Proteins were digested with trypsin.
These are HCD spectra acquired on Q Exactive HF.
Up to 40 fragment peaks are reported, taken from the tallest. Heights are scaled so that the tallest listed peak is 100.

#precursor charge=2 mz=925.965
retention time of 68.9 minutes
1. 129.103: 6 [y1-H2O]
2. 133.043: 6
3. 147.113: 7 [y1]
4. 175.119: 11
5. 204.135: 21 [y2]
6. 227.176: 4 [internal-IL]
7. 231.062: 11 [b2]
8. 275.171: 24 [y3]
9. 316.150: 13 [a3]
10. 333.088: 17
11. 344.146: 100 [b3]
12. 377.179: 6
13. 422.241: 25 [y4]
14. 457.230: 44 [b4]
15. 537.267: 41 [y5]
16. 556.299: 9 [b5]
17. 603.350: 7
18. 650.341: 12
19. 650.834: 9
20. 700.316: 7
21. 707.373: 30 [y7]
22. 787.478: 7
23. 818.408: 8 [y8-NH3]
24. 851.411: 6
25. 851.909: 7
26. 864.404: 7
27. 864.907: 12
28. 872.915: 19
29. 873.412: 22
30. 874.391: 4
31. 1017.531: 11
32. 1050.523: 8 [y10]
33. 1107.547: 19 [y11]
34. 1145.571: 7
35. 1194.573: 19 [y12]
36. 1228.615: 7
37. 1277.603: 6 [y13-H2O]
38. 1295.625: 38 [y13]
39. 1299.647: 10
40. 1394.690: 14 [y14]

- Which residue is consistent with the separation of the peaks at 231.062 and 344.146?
  The match is leucine or isoleucine (L/I): gap 113.084, residue mass 113.084.

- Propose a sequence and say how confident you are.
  {"DDILVTSGSQQGLDFAGK": "fairly high"}

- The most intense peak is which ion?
  What appears at m/z 344.146 is b3, namely the first 3 residues (DDI), charge 1+.